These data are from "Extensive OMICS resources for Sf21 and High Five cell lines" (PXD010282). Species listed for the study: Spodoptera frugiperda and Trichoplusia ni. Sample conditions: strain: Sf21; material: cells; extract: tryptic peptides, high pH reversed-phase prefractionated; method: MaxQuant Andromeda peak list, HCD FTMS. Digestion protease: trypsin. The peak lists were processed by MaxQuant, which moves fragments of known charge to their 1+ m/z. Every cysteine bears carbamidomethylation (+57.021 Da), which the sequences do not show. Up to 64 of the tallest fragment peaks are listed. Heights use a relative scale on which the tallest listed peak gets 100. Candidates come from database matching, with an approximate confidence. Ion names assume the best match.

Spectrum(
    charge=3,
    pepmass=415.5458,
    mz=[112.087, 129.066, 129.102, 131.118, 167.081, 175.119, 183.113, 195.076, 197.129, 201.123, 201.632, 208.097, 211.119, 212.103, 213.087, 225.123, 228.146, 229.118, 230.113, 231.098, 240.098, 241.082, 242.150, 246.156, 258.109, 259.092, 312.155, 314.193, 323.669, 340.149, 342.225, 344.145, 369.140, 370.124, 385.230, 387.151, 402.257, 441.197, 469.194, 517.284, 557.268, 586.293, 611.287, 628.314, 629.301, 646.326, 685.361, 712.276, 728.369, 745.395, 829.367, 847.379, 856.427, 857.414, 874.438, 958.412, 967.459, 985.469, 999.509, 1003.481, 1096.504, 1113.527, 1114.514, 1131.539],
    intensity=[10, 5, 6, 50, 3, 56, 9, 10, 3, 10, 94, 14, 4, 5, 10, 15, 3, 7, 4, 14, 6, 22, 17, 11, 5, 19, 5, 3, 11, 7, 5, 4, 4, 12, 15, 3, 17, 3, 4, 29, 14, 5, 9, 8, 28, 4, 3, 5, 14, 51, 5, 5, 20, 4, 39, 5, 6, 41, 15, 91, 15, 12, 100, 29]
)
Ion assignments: 175.119 [y1 +R], 402.257 [y3 +AR], 201.632 [y3^2], 517.284 [y4 +D], 646.326 [y5 +E], 323.669 [y5^2], 745.395 [y6 +V], 874.438 [y7 +E], 1003.481 [y8 +E], 1131.539 [y9 +Q], 242.150 [b2 +LQ], 314.193 [y2-NH3], 385.230 [y3-NH3], 628.314 [y5-H2O], 629.301 [y5-NH3], 728.369 [y6-NH3], 856.427 [y7-H2O], 857.414 [y7-NH3], 985.469 [y8-H2O], 1113.527 [y9-H2O], 1114.514 [y9-NH3], 557.268 [y9-H2O^2], 225.123 [b2-NH3], 201.123 [EV-CO internal], 228.146 [AR internal], 229.118 [EV internal], 230.113 [QE-CO internal], 231.098 [EE-CO internal], 240.098 [QE-H2O internal], 241.082 [EE-H2O internal], 258.109 [QE internal], 259.092 [EE internal], 344.145 [VED internal], 369.140 [QEE-H2O internal], 387.151 [QEE internal], 112.087 [imm(R-NH3)]
Best match: LQEEVEDARR, probability 99%
Elemental formula: C50H85N17O20
Monoisotopic mass: 1243.6157 Da
Matched intensity: 77%
Bond coverage: 8 of 9
Precursor neutral mass: 1243.616 Da
Order not shown by the fragments: A8-R9